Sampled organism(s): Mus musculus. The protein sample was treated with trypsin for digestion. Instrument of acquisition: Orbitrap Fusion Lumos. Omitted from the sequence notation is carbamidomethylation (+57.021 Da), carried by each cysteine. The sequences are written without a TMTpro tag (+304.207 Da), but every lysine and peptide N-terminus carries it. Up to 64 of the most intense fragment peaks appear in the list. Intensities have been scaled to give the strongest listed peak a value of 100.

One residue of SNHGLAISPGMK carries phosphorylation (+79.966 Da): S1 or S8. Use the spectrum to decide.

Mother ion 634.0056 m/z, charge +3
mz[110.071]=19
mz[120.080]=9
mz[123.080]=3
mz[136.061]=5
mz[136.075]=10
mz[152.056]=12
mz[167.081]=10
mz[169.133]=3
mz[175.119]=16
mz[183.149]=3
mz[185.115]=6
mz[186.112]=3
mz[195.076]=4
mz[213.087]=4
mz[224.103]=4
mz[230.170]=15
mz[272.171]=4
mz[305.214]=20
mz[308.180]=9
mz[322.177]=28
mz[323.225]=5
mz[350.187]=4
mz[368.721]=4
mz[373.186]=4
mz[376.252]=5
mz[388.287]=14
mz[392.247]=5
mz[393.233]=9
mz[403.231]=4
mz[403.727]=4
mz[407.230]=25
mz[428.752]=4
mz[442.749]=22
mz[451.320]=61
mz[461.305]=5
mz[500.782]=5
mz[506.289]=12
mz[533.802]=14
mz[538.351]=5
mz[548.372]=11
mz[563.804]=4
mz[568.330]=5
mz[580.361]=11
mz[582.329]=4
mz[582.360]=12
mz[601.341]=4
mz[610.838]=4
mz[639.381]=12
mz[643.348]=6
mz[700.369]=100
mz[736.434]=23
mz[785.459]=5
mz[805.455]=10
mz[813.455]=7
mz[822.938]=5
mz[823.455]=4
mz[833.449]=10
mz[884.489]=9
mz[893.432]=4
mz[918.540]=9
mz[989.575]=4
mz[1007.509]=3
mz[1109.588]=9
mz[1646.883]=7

Fits S8, not S1: b3²⁺ at 322.177, b5²⁺ at 407.230 and b4 at 700.369. Site assignment: S8 (SNHGLAIS[Phospho]PGMK).

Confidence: confident, 99%
Fragment assignments: 110.071 = imm. H, 305.214 = intact tag, 322.177 = b3²⁺, 368.721 = y4²⁺, 392.247 = b1, 403.231 = y5-H3PO4²⁺, 407.230 = b5²⁺, 442.749 = b6²⁺, 451.320 = y1, 506.289 = b2, 533.802 = b8-H3PO4²⁺, 582.329 = b9-H3PO4²⁺, 582.360 = y2, 601.341 = prec-H3PO4³⁺, 610.838 = b10-H3PO4²⁺, 639.381 = y3, 643.348 = b3, 700.369 = b4, 736.434 = y4, 785.459 = a5, 805.455 = y5-H3PO4, 813.455 = b5, 884.489 = b6, 918.540 = y6-H3PO4, 989.575 = y7-H3PO4